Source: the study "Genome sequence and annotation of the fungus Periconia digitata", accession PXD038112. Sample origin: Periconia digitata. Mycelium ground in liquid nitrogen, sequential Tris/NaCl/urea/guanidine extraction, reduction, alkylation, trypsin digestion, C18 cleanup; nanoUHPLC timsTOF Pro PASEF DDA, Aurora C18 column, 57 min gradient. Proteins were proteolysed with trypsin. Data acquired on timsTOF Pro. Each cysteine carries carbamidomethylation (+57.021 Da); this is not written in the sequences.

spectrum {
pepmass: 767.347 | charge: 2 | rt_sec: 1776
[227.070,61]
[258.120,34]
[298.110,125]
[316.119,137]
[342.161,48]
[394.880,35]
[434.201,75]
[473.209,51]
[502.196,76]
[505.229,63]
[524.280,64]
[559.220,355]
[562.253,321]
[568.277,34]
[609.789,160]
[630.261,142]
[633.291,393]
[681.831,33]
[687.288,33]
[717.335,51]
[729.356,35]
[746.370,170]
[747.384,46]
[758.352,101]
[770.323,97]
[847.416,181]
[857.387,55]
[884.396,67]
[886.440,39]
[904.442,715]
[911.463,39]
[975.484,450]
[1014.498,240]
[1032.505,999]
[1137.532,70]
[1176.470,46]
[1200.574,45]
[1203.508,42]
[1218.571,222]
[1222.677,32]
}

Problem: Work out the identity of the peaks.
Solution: 434.20 (y4+) | 505.23 (y5+ +A) | 562.25 (y6+ +G) | 633.29 (y7+ +A) | 746.37 (y8+ +L) | 847.42 (y9+ +T) | 904.44 (y10+ +G) | 975.48 (y11+ +A) | 1032.51 (y12+ +G) | 1218.57 (y13+ +W) | 609.79 (y13++) | 717.34 (y16++ +GSA) | 316.12 (b4+) | 502.20 (b5+ +W) | 559.22 (b6+ +G) | 630.26 (b7+ +A) | 687.29 (b8+ +G) | 729.36 (y8-NH3+) | 886.44 (y10-H2O+) | 1014.50 (y12-H2O+) | 1200.57 (y13-H2O+) | 298.11 (b4-H2O+) | 770.32 (b9-H2O+) | 758.35 (prec-H2O++) | 258.12 (int AW)

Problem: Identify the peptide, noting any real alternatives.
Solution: [Carbamyl]-GGSAWGAGTLAGADGSR, probable